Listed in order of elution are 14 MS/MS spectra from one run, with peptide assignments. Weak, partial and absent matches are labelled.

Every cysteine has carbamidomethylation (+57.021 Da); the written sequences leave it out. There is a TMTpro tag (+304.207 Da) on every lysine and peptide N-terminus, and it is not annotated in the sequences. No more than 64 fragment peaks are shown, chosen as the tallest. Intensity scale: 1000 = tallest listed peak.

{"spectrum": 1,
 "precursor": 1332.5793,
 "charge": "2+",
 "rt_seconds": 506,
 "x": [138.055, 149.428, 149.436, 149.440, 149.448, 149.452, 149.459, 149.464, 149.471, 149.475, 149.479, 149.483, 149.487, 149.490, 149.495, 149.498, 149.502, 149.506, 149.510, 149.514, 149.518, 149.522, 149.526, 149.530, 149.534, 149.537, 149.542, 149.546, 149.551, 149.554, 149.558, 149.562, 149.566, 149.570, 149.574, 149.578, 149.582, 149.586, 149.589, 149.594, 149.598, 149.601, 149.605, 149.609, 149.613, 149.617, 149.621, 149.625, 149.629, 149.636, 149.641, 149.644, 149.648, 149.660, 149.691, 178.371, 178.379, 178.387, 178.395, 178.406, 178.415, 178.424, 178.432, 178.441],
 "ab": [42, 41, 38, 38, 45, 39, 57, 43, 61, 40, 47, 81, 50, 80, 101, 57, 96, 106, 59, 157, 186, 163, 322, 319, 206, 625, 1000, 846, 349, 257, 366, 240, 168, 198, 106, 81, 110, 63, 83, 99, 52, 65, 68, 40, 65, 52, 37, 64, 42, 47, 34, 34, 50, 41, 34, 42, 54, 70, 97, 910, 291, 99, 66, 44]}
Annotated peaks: none made
Putative IDs: not identified

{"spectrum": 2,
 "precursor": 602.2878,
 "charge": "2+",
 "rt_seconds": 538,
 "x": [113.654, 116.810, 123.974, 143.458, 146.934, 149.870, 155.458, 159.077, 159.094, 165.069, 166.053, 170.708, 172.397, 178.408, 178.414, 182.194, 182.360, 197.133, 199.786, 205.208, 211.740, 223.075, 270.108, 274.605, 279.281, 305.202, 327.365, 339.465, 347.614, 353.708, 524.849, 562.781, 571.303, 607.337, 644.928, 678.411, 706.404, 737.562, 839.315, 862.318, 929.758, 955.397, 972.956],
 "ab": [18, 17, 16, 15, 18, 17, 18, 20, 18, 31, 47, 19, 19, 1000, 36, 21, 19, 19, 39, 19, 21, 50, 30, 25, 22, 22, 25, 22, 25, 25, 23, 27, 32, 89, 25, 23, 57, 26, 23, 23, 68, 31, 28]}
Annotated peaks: none made
Putative IDs: no reliable match

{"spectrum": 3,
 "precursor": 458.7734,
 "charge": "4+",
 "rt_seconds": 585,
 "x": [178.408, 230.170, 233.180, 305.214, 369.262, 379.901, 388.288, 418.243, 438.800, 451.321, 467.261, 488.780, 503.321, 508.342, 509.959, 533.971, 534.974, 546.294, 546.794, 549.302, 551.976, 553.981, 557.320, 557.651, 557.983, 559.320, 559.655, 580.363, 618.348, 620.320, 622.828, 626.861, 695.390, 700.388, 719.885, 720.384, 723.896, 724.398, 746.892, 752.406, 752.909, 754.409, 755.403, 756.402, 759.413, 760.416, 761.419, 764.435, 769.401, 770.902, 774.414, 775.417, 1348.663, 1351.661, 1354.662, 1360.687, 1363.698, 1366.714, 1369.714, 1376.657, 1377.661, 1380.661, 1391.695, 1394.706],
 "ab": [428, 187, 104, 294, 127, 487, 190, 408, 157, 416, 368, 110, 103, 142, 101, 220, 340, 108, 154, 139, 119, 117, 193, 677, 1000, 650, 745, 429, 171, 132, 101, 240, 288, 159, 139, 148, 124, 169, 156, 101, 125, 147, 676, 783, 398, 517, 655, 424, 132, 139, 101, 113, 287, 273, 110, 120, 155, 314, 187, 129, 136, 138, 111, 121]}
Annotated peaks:
y1 +K: 451.321
y2 +E: 580.363
y3 +D: 695.390
b1 2+ +K: 369.262
b4 3+ +RED: 379.901
b5 2+ +D: 626.861
b5 3+: 418.243
b2-NH3 2+: 438.800
b3-NH3 2+: 503.321
b5-NH3 2+: 618.348
tag ion: 305.214
Putative IDs:
1. KREDDEK - 0.60
2. another sequence or form - 0.40

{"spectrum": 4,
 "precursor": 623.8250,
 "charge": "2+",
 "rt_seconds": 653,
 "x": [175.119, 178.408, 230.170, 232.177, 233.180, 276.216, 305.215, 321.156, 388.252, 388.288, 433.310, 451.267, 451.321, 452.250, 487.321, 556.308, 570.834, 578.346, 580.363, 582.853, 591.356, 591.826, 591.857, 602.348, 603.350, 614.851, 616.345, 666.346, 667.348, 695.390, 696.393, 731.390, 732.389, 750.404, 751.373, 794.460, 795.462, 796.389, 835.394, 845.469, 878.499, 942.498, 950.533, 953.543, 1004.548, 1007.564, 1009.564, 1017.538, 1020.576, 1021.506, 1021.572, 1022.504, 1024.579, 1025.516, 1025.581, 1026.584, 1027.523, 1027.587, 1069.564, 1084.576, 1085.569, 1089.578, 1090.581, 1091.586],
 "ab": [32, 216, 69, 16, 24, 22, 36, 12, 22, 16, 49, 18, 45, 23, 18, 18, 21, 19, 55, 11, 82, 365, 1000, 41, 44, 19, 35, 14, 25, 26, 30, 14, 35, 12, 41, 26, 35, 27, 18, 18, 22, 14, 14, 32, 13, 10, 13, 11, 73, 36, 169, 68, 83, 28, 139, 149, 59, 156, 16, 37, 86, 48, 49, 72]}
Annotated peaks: none made
Putative IDs: not identified

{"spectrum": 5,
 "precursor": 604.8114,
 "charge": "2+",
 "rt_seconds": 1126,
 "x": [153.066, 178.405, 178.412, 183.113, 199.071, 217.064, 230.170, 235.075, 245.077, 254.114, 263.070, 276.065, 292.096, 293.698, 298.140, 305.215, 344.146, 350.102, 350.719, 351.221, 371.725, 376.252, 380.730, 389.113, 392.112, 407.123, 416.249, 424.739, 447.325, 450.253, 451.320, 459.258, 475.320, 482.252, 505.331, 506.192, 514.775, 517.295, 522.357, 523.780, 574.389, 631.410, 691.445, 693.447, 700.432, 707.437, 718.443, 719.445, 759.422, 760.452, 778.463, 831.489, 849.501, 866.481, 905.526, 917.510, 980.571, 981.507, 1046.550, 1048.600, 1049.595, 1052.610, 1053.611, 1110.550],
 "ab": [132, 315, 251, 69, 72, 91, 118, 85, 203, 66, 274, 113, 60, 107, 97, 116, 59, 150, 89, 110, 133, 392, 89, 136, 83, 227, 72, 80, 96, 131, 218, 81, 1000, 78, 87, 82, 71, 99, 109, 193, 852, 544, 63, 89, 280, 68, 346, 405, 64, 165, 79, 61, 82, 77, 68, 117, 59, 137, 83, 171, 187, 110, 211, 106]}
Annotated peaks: none made
Putative IDs: no peptide assigned

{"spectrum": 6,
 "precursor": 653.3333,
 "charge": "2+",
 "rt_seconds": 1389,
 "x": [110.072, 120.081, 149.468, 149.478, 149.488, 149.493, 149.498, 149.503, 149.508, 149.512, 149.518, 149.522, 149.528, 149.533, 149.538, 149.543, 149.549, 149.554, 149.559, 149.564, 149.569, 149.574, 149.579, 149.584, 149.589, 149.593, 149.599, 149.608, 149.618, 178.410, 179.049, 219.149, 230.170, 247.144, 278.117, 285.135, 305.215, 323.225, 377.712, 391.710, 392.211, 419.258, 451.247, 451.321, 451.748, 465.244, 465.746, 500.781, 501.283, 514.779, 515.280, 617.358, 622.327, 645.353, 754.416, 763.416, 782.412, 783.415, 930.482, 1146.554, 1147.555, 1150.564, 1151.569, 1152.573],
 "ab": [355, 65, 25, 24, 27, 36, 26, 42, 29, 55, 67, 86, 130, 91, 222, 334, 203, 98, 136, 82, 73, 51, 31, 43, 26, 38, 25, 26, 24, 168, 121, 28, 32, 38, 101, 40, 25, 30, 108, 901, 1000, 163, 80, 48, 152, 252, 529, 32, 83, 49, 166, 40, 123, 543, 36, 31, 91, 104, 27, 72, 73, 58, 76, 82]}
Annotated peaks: none made
Putative IDs: no peptide assigned

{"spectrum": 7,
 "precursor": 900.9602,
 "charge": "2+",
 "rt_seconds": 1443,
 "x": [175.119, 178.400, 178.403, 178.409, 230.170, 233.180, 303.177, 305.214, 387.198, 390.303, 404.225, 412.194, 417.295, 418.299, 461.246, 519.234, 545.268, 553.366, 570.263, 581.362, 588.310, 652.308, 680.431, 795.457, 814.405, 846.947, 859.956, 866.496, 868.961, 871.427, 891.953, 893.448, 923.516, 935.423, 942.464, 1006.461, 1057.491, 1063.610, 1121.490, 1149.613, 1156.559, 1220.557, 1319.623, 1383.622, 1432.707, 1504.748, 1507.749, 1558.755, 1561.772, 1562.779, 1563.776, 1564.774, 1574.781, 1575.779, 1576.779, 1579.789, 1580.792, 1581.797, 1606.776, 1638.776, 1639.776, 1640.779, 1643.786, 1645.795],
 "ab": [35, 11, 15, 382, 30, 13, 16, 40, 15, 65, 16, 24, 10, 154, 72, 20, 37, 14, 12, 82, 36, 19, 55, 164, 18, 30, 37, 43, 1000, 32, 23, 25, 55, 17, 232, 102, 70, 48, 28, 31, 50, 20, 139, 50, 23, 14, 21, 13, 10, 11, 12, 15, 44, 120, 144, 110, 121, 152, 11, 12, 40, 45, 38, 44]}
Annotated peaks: none made
Putative IDs: unidentified

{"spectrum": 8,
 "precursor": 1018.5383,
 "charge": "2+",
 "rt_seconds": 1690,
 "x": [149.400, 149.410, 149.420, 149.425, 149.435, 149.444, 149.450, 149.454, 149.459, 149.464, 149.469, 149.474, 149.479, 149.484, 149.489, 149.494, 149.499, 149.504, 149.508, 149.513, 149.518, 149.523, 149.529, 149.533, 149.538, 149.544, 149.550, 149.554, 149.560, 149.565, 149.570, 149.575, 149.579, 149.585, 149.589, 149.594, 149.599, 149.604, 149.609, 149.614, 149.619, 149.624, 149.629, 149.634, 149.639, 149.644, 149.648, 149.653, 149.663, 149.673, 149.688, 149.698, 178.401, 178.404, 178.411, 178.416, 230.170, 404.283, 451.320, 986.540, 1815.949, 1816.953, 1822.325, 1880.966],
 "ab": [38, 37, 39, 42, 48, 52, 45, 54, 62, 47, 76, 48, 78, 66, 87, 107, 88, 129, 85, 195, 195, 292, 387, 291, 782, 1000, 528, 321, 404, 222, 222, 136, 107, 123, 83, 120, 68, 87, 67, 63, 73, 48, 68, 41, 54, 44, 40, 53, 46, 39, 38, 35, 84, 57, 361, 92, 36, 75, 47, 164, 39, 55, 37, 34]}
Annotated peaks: none made
Putative IDs: no confident match

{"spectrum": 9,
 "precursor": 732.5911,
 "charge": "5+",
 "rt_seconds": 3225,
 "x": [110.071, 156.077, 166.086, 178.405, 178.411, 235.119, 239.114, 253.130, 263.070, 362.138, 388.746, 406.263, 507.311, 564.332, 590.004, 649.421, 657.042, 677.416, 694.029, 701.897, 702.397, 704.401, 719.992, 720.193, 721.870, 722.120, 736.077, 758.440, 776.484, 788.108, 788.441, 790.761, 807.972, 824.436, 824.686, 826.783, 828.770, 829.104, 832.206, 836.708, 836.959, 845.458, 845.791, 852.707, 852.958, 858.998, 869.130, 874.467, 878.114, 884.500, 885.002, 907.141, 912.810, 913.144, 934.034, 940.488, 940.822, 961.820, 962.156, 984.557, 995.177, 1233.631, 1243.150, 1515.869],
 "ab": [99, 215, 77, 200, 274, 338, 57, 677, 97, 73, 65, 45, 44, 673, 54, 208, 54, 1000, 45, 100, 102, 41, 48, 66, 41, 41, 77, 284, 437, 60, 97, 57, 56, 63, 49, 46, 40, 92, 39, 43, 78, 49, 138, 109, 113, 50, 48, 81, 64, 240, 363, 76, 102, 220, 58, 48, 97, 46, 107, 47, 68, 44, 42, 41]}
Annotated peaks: none made
Putative IDs: unknown

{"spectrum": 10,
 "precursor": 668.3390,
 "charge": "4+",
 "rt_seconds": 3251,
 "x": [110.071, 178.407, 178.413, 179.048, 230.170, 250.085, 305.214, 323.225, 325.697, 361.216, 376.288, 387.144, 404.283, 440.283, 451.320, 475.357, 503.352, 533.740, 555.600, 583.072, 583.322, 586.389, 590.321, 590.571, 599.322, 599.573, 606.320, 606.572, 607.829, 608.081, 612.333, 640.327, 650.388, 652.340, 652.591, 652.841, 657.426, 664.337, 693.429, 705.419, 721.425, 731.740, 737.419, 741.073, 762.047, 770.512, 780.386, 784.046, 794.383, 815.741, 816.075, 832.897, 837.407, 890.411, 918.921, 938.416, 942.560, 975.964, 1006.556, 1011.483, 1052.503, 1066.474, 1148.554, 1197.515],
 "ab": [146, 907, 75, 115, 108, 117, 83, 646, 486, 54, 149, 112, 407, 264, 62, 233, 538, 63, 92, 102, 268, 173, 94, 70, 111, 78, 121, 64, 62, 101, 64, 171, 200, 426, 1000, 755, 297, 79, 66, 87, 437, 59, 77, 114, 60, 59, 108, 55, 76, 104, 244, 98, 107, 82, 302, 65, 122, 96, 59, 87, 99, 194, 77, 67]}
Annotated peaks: none made
Putative IDs: not identified

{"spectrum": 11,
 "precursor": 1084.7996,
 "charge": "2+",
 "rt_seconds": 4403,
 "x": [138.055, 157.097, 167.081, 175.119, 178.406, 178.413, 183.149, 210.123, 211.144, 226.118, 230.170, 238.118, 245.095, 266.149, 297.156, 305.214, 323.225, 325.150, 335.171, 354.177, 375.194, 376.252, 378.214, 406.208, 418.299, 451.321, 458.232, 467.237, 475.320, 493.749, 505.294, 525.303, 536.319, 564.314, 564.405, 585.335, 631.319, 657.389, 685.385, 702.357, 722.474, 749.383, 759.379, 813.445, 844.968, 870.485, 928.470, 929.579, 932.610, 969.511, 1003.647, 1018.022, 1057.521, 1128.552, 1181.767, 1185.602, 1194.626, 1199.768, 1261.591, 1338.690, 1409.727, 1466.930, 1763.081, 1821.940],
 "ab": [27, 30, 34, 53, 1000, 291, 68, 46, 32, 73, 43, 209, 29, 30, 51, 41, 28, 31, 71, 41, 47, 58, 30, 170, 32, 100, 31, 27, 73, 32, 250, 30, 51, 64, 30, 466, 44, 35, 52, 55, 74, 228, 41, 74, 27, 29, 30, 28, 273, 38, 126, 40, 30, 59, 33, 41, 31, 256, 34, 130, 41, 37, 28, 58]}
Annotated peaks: none made
Putative IDs: no peptide assigned

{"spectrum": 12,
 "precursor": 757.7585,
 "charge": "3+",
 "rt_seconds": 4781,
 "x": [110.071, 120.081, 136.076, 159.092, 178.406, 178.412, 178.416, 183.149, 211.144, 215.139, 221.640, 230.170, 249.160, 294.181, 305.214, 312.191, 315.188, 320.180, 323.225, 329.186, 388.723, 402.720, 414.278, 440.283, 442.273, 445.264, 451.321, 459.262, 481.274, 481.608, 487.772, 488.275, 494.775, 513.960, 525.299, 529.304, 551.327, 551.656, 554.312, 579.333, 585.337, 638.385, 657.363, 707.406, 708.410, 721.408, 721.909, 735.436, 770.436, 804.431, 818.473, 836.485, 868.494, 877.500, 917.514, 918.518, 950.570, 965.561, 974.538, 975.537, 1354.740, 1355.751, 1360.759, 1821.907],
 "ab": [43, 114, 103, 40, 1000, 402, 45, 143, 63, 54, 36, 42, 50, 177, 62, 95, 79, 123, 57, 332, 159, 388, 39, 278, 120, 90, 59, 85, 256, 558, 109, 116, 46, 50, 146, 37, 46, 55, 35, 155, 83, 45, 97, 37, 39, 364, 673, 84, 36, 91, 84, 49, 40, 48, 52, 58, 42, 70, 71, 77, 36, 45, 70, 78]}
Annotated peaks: none made
Putative IDs: none found

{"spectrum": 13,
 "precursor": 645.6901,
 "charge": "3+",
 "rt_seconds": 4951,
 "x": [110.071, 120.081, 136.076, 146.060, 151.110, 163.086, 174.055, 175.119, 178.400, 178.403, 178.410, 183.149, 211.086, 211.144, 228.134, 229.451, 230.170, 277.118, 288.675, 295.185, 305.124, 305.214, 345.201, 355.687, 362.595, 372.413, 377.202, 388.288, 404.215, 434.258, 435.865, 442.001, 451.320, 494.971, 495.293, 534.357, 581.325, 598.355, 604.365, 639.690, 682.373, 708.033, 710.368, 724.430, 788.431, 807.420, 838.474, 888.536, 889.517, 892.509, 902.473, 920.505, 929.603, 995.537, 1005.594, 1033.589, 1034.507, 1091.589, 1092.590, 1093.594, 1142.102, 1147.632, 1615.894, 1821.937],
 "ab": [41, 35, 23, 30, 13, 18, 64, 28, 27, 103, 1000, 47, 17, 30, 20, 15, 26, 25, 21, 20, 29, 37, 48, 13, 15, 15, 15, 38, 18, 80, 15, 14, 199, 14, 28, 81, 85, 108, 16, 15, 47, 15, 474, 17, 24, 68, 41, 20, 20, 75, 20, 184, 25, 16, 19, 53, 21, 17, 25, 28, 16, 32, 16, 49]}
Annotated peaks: none made
Putative IDs: unidentified

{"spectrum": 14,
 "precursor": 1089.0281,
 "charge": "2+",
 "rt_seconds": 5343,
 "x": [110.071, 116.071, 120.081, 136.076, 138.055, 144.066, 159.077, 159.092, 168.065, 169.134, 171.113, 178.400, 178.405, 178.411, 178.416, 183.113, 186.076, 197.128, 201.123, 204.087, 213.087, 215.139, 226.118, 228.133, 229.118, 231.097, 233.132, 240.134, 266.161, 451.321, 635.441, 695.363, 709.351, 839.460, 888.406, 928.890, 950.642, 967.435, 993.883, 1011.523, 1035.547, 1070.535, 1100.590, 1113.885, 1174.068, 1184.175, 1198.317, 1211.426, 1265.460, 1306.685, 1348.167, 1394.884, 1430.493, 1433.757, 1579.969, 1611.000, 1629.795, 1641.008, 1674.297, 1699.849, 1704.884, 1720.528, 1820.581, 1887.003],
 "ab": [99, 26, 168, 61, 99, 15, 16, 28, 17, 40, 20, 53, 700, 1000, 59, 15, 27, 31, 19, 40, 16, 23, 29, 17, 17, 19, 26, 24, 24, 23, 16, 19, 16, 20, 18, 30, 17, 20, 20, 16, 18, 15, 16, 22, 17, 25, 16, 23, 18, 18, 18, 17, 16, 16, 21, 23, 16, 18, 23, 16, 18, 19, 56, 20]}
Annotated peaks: none made
Putative IDs: not identified

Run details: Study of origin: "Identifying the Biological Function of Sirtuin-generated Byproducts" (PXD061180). The sample was sourced from Homo sapiens. Sample conditions: strain: HCT116; material: cell lysate; extract: soluble fraction after 48-58 °C heat gradient; multiplexed treatments: water control, O-acetyl-ADP-ribose, ADP-ribose, nicotinamide, NAD, AMP (1 mM each). Enzyme used for proteolysis: trypsin. Instrument: Orbitrap Fusion Lumos (fragmentation by HCD).